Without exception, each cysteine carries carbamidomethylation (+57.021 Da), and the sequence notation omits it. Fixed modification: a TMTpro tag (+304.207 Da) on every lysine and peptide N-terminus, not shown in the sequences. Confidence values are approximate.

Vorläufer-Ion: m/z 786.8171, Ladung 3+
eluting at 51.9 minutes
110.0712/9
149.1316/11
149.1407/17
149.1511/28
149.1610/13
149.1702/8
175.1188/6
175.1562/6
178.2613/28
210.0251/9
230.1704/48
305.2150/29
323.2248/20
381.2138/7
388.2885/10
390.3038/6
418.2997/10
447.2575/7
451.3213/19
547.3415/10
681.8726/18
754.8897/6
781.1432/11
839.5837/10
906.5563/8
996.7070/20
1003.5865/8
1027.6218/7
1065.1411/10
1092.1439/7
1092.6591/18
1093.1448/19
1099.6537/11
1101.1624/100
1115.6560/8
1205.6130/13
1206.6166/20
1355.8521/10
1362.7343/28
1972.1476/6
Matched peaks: y1 451.3213 | y3 996.7070 | y6 1355.8521 | y10^2 906.5563 | b1 418.2997 | b2 547.3415 | b6 1003.5865 | b9 1362.7343 | b9^2 681.8726 | a1 390.3038 | parent-17^3 781.1432 | tag ion 305.2150
Interpretation: LEAQTRPFDLKK
Match probability: 0.90
Molecular formula: C89[13C]21H183N21[15N]6O28
Matched intensity: 28%
Bonds covered: 5 of 11
Neutral mass: 2357.429 Da

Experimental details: Biological source: Mus musculus. The sample: material: heart. Proteins were subjected to digestion with trypsin. Data were collected with HCD fragmentation on Orbitrap Fusion Lumos.